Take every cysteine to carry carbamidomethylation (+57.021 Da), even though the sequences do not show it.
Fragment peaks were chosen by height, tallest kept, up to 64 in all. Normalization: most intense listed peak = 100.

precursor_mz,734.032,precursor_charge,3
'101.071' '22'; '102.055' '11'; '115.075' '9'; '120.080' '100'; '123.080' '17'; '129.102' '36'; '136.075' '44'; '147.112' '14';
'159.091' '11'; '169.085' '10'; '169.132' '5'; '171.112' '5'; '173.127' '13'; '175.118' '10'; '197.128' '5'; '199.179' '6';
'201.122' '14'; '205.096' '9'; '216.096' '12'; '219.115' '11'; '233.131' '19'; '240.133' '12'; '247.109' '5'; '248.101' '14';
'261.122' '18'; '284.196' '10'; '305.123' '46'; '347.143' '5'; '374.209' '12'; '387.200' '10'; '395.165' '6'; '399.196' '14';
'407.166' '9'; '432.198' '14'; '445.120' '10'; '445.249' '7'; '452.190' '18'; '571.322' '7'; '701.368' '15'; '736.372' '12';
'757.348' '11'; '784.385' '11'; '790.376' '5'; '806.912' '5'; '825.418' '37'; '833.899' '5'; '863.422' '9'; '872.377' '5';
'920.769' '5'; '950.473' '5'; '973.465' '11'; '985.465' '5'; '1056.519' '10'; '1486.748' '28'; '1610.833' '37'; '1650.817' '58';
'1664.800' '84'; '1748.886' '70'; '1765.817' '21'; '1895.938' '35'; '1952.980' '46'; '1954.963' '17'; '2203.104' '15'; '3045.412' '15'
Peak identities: 147.112 (y1) | 173.127 (y3++) | 1486.748 (y14) | 825.418 (y15++) | 1748.886 (y16) | 1895.938 (y17) | 1952.980 (y18) | 248.101 (b2) | 305.123 (b3) | 452.190 (b4) | 129.102 (y1-H2O) | 395.165 (internal HDAA) | 101.071 (Q immonium) | 120.080 (F immonium) | 136.075 (Y immonium)
Interpretation: (+43.01)-GFGFVYFQSHDAADKAAVVK (35%)
Neutral mass: 2199.074 Da

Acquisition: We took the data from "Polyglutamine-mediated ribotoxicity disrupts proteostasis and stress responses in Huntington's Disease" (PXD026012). The study's record names Homo sapiens and Mus musculus. Recorded for this sample: method: HCD, Orbitrap MS/MS peak list (MaxQuant). Proteins were subjected to digestion with trypsin. These are deconvoluted peaks, so an ion of higher charge, the precursor included, can appear at its 1+ m/z.